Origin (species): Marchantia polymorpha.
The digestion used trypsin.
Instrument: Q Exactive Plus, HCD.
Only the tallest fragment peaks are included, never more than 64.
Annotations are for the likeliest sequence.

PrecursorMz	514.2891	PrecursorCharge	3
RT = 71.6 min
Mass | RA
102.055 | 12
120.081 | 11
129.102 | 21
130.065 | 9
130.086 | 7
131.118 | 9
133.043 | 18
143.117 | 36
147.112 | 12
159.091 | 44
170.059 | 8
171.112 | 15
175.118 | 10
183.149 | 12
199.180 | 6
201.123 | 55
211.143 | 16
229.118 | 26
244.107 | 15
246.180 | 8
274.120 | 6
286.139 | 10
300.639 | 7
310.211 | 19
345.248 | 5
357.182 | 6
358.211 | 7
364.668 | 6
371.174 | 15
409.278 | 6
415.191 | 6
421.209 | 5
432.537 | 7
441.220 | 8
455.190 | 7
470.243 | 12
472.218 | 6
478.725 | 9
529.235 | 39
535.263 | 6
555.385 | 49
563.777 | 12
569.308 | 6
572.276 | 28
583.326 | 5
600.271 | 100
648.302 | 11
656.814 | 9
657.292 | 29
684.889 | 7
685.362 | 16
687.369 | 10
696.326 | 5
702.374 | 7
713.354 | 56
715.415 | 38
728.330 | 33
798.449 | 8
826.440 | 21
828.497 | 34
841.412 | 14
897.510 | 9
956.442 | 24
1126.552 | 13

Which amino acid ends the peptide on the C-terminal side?
K = lysine.

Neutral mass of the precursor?
The calculation (m/z − 1.00728) × 3 returns 1539.845 Da.

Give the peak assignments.
600.271 b5, 713.354 b6, 555.385 y5, 529.235 b4, 715.415 y6, 828.497 y7, 572.276 a5, 826.440 b7, 129.102 y1-H2O, 310.211 internal PLV, 133.043 immonium C(cam), 685.362 a6, 371.174 internal LC[+57.0215]P, 470.243 internal C[+57.0215]PLV, 147.112 y1, 102.055 immonium E, 798.449 a7, 246.180 y2, 300.639 b5^2, 358.211 y6^2, 130.086 y1-NH3, 409.278 internal PLVV, 357.182 b6^2, 415.191 b3, 345.248 y3, 696.326 b6-NH3

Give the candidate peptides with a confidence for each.
REENALLC[+57.0215]PLVVK, very strong
Apparently also in the isolation window: VEWGIDLASEHER, 3+, precursor 514.25. Ions: 175.118 y1, 229.118 b2, 441.220 y3, 472.218 b4, 657.292 y5, 728.330 y6, 841.412 y7, 956.442 y8, 1126.552 y10